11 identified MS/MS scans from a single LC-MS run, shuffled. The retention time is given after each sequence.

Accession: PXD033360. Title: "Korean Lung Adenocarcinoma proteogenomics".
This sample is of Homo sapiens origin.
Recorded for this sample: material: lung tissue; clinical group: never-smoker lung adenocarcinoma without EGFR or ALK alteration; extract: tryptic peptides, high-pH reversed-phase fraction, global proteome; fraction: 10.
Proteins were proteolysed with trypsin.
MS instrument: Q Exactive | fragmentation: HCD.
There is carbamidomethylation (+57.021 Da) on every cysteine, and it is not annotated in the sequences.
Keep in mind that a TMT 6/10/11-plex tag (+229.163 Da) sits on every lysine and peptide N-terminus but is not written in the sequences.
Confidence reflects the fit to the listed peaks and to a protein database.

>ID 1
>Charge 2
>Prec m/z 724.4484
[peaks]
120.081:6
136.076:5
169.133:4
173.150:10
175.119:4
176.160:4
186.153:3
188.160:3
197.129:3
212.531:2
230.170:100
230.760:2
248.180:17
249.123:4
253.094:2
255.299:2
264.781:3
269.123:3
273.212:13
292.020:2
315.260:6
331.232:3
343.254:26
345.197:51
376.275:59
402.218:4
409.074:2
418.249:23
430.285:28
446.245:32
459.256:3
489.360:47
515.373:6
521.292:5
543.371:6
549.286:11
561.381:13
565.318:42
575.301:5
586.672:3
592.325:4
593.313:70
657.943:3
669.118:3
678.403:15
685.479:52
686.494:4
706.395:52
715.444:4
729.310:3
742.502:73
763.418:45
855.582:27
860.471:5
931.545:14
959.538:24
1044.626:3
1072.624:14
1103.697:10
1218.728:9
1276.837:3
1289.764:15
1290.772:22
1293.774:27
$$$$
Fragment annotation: 376.275 [y1+], 489.360 [y2+], 685.479 [y4+], 742.502 [y5+], 855.582 [y6+], 1103.697 [y8+], 345.197 [b1+], 446.245 [b2+], 593.313 [b3+], 706.395 [b4+], 763.418 [b5+], 860.471 [b6+], 959.538 [b7+], 1072.624 [b8+], 575.301 [b3-H2O+], 418.249 [a2+], 565.318 [a3+], 678.403 [a4+], 931.545 [a7+], 1044.626 [a8+], 715.444 [precursor-H2O++], 169.133 [internal-PV-CO], 197.129 [internal-PV], 249.123 [internal-TF], 120.081 [imm F], 230.170 [whole tag]
Sequence: DTFLGPVLK [99%]
Recorded at 152.7 min

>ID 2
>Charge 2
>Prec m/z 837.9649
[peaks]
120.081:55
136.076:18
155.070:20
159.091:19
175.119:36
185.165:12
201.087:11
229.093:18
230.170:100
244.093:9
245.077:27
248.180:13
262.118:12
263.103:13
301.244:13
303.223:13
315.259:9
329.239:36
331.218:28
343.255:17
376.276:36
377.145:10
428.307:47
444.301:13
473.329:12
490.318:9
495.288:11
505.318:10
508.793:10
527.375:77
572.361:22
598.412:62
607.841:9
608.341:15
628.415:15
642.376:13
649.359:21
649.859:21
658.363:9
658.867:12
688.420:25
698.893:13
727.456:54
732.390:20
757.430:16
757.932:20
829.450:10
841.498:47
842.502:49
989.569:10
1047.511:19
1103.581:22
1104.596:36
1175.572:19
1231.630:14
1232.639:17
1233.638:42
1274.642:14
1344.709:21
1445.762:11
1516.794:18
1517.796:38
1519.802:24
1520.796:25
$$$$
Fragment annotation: 175.119 [y1+], 628.415 [y5+], 1231.630 [y9+], 1344.709 [y10+], 331.218 [b1+], 444.301 [b2+], 572.361 [b3+], 732.390 [b4+], 1047.511 [b6+], 1175.572 [b7+], 1274.642 [b8+], 303.223 [a1+], 829.450 [precursor-NH3++], 159.091 [imm W], 230.170 [whole tag], 1232.639 [y9+ isotope]
Sequence: TLQCWEQVLLR [99%]
Recorded at 165.7 min

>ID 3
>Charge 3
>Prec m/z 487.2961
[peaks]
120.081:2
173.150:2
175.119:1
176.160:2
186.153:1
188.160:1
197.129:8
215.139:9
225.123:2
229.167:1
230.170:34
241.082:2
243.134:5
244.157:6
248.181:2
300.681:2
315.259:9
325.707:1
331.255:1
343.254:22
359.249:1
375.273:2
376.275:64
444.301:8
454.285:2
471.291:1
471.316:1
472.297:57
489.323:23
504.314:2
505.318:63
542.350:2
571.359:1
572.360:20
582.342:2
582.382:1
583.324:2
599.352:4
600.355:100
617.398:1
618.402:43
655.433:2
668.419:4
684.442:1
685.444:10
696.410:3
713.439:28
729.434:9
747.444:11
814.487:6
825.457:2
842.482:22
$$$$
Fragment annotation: 376.275 [y1+], 505.318 [y2+], 618.402 [y3+], 747.444 [y4+], 343.254 [b1+], 472.297 [b2+], 600.355 [b3+], 713.439 [b4+], 842.482 [b5+], 359.249 [y1-NH3+], 244.157 [y2-H2O++], 729.434 [y4-H2O+], 454.285 [b2-H2O+], 582.342 [b3-H2O+], 583.324 [b3-NH3+], 696.410 [b4-NH3+], 825.457 [b5-NH3+], 315.259 [a1+], 444.301 [a2+], 572.360 [a3+], 685.444 [a4+], 814.487 [a5+], 215.139 [internal-LE-CO], 225.123 [internal-LE-H2O], 243.134 [internal-LE], 230.170 [whole tag]
Sequence: LEQLELEK [99%]
Recorded at 143.8 min

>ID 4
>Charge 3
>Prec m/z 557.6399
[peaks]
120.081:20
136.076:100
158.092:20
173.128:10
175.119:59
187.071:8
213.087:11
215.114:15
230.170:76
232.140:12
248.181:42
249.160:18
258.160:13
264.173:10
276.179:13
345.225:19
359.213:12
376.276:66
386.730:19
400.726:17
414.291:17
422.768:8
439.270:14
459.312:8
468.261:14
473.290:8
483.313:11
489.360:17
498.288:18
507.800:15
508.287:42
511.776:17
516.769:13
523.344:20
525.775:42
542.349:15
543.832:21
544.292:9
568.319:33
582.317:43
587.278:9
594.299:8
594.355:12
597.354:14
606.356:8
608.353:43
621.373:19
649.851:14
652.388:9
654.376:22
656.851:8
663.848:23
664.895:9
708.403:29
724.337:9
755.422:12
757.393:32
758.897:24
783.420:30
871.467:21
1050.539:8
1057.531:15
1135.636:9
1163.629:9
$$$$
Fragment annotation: 175.119 [y1+], 232.140 [y2+], 345.225 [y3+], 508.287 [y4+], 621.373 [y5+], 708.403 [y6+], 871.467 [y7+], 1057.531 [y9+], 656.851 [y11++], 359.213 [b1+], 258.160 [b2++], 400.726 [b5++], 1050.539 [b7+], 525.775 [b7++], 1163.629 [b8+], 582.317 [b8++], 663.848 [b9++], 158.092 [y1-NH3+], 215.114 [y2-NH3+], 498.288 [b2-NH3+], 597.354 [b3-NH3+], 654.376 [b4-NH3+], 783.420 [b5-NH3+], 516.769 [b7-H2O++], 1135.636 [a8+], 187.071 [internal-GE], 136.076 [imm Y], 230.170 [whole tag]
Sequence: ERVGEYSLYIGR [99%]
Recorded at 120.5 min

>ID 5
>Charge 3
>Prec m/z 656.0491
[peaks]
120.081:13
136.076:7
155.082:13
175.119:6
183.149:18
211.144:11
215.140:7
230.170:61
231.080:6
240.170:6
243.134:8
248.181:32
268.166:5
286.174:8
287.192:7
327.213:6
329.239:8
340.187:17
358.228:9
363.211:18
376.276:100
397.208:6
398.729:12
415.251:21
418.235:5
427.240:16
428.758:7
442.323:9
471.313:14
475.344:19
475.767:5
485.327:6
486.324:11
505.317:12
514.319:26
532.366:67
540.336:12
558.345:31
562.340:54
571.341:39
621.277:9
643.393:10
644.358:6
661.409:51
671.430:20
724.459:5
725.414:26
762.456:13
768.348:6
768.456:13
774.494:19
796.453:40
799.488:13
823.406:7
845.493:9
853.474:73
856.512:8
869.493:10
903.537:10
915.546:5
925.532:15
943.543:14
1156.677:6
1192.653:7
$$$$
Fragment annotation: 376.276 [y1+], 475.344 [y2+], 532.366 [y3+], 661.409 [y4+], 774.494 [y5+], 903.537 [y6+], 287.192 [b1+], 415.251 [b2+], 514.319 [b3+], 571.341 [b4+], 725.414 [b6+], 796.453 [b7+], 853.474 [b8+], 1192.653 [b11+], 643.393 [y4-H2O+], 486.324 [a3+], 768.456 [a7+], 155.082 [internal-GP], 183.149 [internal-PL-CO], 211.144 [internal-PL], 215.140 [internal-LE-CO], 243.134 [internal-LE], 268.166 [internal-GPL], 340.187 [internal-PLE], 397.208 [internal-GPLE], 230.170 [whole tag]
Sequence: GQVGPGAGPLELEGVK [99%]
Recorded at 143.6 min

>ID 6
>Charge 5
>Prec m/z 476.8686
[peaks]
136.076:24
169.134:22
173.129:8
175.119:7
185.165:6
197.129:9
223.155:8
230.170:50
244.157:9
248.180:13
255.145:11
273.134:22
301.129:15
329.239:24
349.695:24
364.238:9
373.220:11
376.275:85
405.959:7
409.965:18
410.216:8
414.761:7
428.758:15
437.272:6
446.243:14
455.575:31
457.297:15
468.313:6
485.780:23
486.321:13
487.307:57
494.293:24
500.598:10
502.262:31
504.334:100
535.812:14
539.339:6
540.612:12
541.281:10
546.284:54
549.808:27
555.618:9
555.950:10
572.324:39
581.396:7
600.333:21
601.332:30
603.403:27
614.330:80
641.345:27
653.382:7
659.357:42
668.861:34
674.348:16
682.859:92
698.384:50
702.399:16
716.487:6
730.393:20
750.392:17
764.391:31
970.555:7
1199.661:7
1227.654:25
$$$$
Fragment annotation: 376.275 [y1+], 504.334 [y2+], 603.403 [y3+], 716.487 [y4+], 364.238 [b4++], 428.758 [b5++], 970.555 [b6+], 485.780 [b6++], 549.808 [b7++], 1227.654 [b8+], 614.330 [b8++], 682.859 [b9++], 455.575 [b9+++], 764.391 [b10++], 555.618 [b11+++], 486.321 [y2-H2O+], 487.307 [y2-NH3+], 244.157 [y2-NH3++], 468.313 [b2-NH3+], 581.396 [b3-NH3+], 674.348 [b9-NH3++], 1199.661 [a8+], 273.134 [internal-HY-CO], 301.129 [internal-HY], 136.076 [imm Y], 230.170 [whole tag], 555.950 [b11+++ isotope]
Sequence: RVLEENQEHYHIVQK [99%]
Recorded at 93.9 min

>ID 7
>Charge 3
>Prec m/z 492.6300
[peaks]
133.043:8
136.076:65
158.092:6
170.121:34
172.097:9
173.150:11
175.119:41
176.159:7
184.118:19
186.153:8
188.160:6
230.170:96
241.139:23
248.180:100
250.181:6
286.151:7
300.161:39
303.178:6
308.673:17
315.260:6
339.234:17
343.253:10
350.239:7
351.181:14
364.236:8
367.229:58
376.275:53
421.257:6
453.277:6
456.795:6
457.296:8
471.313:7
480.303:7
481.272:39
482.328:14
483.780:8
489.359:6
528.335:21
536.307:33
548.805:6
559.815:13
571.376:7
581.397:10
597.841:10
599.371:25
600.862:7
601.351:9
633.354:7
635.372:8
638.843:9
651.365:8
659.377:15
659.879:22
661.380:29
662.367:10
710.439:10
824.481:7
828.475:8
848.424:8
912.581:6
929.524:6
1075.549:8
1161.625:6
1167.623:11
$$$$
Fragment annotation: 376.275 [y1+], 536.307 [y2+], 635.372 [y3+], 343.253 [b1+], 250.181 [b2++], 364.236 [b4++], 421.257 [b5++], 482.328 [b2-NH3+], 581.397 [b3-NH3+], 710.439 [b4-NH3+], 824.481 [b5-NH3+], 315.260 [a1+], 133.043 [imm C(cam)], 230.170 [whole tag]
Sequence: IRVENVCK [99%]
Recorded at 99.2 min

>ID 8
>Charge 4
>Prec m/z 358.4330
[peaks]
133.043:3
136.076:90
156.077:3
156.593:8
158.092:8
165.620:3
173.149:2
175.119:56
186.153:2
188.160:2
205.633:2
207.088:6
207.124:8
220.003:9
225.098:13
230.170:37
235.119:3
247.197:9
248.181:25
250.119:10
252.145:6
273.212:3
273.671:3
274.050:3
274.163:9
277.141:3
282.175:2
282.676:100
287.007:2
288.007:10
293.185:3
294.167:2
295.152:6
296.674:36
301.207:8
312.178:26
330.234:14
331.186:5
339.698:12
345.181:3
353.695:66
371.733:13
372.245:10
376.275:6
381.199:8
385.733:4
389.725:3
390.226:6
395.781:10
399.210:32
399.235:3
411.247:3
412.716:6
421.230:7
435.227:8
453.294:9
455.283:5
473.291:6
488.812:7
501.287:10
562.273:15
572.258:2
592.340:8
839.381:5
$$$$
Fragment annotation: 175.119 [y1+], 312.178 [y2+], 156.593 [y2++], 399.210 [y3+], 562.273 [y4+], 839.381 [y6+], 455.283 [b2+], 592.340 [b3+], 296.674 [b3++], 353.695 [b4++], 435.227 [b5++], 158.092 [y1-NH3+], 294.167 [y2-H2O+], 295.152 [y2-NH3+], 381.199 [y3-H2O+], 345.181 [b4-NH3++], 330.234 [a1+], 207.088 [internal-SH-H2O], 207.124 [internal-PH-CO], 225.098 [internal-SH], 235.119 [internal-PH], 136.076 [imm Y], 230.170 [whole tag]
Sequence: QPHNYYSHR [99%]
Recorded at 57.2 min

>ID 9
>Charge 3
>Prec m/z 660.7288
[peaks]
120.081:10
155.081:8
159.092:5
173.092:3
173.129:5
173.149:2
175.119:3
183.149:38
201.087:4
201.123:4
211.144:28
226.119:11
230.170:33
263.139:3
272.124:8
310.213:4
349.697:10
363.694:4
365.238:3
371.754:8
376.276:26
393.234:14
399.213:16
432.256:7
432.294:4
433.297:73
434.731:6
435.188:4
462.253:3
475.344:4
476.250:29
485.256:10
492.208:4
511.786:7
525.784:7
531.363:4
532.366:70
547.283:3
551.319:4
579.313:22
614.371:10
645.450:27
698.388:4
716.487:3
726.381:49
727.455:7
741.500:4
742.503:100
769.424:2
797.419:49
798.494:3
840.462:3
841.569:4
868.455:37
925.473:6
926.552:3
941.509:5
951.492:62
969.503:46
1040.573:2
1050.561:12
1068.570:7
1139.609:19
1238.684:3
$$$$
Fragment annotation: 376.276 [y1+], 433.297 [y2+], 532.366 [y3+], 645.450 [y4+], 742.503 [y5+], 371.754 [y5++], 841.569 [y6+], 393.234 [b1+], 579.313 [b2+], 726.381 [b3+], 797.419 [b4+], 868.455 [b5+], 969.503 [b6+], 1068.570 [b7+], 1139.609 [b8+], 1238.684 [b9+], 951.492 [b6-H2O+], 1050.561 [b7-H2O+], 365.238 [a1+], 551.319 [a2+], 698.388 [a3+], 769.424 [a4+], 840.462 [a5+], 941.509 [a6+], 1040.573 [a7+], 155.081 [internal-AT-H2O], 173.092 [internal-AT], 173.129 [internal-TV-CO], 183.149 [internal-PL-CO], 201.123 [internal-TV], 211.144 [internal-PL], 310.213 [internal-VPL], 120.081 [imm F], 159.092 [imm W], 230.170 [whole tag]
Sequence: YWFAATVAVPLVGK [99%]
Recorded at 170.9 min

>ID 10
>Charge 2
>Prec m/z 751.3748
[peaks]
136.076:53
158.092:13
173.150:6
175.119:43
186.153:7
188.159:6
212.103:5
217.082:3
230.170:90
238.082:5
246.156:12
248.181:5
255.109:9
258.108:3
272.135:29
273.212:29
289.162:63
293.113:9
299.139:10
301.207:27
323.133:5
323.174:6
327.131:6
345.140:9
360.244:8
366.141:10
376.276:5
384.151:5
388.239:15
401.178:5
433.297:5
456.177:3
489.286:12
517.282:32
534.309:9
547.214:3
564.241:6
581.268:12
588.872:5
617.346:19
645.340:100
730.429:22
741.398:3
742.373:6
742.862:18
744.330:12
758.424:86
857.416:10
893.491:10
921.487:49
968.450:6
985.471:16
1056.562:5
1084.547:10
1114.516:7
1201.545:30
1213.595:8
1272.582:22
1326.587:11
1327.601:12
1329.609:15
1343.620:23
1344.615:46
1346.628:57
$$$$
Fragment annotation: 175.119 [y1+], 289.162 [y2+], 581.268 [y4+], 744.330 [y5+], 857.416 [y6+], 985.471 [y7+], 1114.516 [y8+], 1201.545 [y9+], 301.207 [b1+], 388.239 [b2+], 517.282 [b3+], 645.340 [b4+], 758.424 [b5+], 921.487 [b6+], 1084.547 [b7+], 1213.595 [b8+], 158.092 [y1-NH3+], 272.135 [y2-NH3+], 401.178 [y3-NH3+], 564.241 [y4-NH3+], 968.450 [y7-NH3+], 741.398 [b5-NH3+], 273.212 [a1+], 360.244 [a2+], 489.286 [a3+], 617.346 [a4+], 730.429 [a5+], 893.491 [a6+], 1056.562 [a7+], 742.373 [precursor-H2O++], 742.862 [precursor-NH3++], 217.082 [internal-SE], 258.108 [internal-EQ], 293.113 [internal-YE], 299.139 [internal-YY-CO], 327.131 [internal-YY], 345.140 [internal-SEQ], 456.177 [internal-YYE], 136.076 [imm Y], 230.170 [whole tag]
Sequence: ASEQIYYENR [99%]
Recorded at 99.2 min

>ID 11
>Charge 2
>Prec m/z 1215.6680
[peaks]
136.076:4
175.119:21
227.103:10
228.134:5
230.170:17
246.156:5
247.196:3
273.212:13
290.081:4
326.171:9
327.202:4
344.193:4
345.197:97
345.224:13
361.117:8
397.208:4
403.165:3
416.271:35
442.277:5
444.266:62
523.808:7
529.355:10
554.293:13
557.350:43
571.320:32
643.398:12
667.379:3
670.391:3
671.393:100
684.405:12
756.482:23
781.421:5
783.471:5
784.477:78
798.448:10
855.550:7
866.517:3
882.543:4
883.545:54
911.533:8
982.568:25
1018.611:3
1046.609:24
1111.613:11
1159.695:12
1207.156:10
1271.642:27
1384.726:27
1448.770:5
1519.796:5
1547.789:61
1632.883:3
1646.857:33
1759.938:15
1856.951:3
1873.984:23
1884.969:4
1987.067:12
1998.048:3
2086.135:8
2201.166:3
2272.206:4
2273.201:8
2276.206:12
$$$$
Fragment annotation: 175.119 [y1+], 246.156 [y2+], 345.224 [y3+], 571.320 [y5+], 684.405 [y6+], 798.448 [y7+], 911.533 [y8+], 982.568 [y9+], 1111.613 [y10+], 1271.642 [y11+], 1384.726 [y12+], 1547.789 [y13+], 1646.857 [y14+], 1759.938 [y15+], 1873.984 [y16+], 1987.067 [y17+], 345.197 [b1+], 444.266 [b2+], 557.350 [b3+], 671.393 [b4+], 784.477 [b5+], 883.545 [b6+], 1046.609 [b7+], 1159.695 [b8+], 1448.770 [b10+], 1519.796 [b11+], 1632.883 [b12+], 554.293 [y5-NH3+], 667.379 [y6-NH3+], 781.421 [y7-NH3+], 1856.951 [y16-NH3+], 866.517 [b6-NH3+], 416.271 [a2+], 529.355 [a3+], 643.398 [a4+], 756.482 [a5+], 855.550 [a6+], 1018.611 [a7+], 1207.156 [precursor-NH3++], 227.103 [internal-PE], 228.134 [internal-LN], 290.081 [internal-CE], 326.171 [internal-PEV], 327.202 [internal-VLN], 361.117 [internal-CEA], 397.208 [internal-PEVA], 403.165 [internal-LCE], 136.076 [imm Y], 230.170 [whole tag]
Sequence: DVLNLVYLCEALNLPEVAR [99%]
Recorded at 175.4 min